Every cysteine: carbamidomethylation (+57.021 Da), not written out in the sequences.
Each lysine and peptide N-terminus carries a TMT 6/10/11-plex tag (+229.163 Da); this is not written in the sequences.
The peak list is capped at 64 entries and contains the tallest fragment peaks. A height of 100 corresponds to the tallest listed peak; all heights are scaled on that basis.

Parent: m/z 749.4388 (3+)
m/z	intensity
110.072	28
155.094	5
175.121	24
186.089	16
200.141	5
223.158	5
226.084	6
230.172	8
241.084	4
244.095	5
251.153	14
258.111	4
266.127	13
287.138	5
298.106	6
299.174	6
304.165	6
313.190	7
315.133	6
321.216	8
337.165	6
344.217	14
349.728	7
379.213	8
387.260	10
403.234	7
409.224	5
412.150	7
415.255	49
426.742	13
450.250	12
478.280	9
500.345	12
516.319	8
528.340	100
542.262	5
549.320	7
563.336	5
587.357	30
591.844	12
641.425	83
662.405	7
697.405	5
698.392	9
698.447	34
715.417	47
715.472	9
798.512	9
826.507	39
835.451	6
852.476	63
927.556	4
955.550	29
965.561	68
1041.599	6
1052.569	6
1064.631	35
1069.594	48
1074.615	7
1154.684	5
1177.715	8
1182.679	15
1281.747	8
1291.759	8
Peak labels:
y(1) 175.121
y(2) 304.165
y(3) 403.234
y(4) 516.319
y(5) 587.357
y(6) 715.417
y(7) 852.476
y(7)^2+ 426.742
y(8) 965.561
y(9) 1064.631
y(10) 1177.715
y(11) 1291.759
b(1) 344.217
b(2) 415.255
b(3) 528.340
b(4) 641.425
b(5) 698.447
b(6) 826.507
b(7) 955.550
b(8) 1069.594
b(9) 1182.679
b(10) 1281.747
y(2)-NH3 287.138
y(6)-H2O 697.405
y(6)-NH3 698.392
y(7)-NH3 835.451
b(8)-NH3 1052.569
a(2) 387.260
a(3) 500.345
a(6) 798.512
a(7) 927.556
a(8) 1041.599
a(9) 1154.684
GQ internal 186.089
LH-CO internal 223.158
EN-H2O internal 226.084
EN internal 244.095
LH internal 251.153
QE internal 258.111
HQ internal 266.127
LGQ internal 299.174
QAL internal 313.190
GQE internal 315.133
HQA internal 337.165
LHQ internal 379.213
LHQA internal 450.250
VLHQ internal 478.280
immonium H 110.072
whole tag 230.172
Proposed peptides:
1) NAILGQENLVLHQALVER [very strong]
Chemical formula: C96[13C]4H169N28[15N]O29 | Monoisotopic mass: 2245.2746 Da | Precursor mass error: +8.9 ppm | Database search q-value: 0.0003 | Order not fixed by the main ion series: none

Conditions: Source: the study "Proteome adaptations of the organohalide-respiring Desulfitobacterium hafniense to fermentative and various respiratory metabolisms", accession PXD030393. The sample comes from Desulfitobacterium hafniense DCB-2. Experimental condition: strain: DCB-2; material: cells; extract: OFF-Gel peptide fraction; fraction: 05. enzyme=trypsin. Spectra were acquired by HCD fragmentation; the instrument was Orbitrap Fusion Lumos.